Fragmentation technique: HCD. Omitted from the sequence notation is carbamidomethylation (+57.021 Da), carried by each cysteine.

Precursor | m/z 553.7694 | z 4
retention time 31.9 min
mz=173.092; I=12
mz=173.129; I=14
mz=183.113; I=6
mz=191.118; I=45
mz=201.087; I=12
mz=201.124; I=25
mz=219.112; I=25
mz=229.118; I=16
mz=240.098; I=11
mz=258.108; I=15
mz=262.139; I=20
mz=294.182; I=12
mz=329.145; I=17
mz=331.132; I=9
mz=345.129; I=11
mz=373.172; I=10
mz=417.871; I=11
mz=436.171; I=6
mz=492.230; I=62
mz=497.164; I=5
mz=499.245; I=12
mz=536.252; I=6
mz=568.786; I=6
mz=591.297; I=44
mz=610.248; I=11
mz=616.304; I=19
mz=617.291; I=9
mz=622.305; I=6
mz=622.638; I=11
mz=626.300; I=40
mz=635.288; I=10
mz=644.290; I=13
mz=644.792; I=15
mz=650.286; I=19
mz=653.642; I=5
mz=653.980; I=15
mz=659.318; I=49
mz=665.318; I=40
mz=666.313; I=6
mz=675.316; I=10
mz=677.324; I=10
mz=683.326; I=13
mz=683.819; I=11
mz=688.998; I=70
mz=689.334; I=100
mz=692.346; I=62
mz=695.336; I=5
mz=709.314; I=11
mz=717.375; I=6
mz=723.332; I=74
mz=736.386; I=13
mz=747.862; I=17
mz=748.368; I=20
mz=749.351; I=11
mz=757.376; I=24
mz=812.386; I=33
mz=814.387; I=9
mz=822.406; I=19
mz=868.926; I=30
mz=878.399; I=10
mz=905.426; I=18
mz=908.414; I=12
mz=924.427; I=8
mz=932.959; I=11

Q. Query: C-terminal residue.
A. That is lysine (K).

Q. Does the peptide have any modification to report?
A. No, there is none to report.

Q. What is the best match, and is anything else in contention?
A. FAEQIEKDDREDKENAFK (0.99)

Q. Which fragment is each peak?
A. y3++ = 183.11, a2 = 191.12, b2 = 219.11, y2 = 294.18, int AEQ = 329.15, int EKD = 373.17, y10+++ = 417.87, y16++++ = 499.25, y9++ = 568.79, y10-H2O++ = 617.29, y15+++ = 622.31, y15+++ iso1 = 622.64, y10++ = 626.30, y16+++ = 665.32, y11++ = 683.82, y17+++ = 689.00, y17+++ iso1 = 689.33, y12++ = 747.86, y12++ iso1 = 748.37, y13++ = 812.39, y14++ = 868.93, b15++ = 924.43, y15++ = 932.96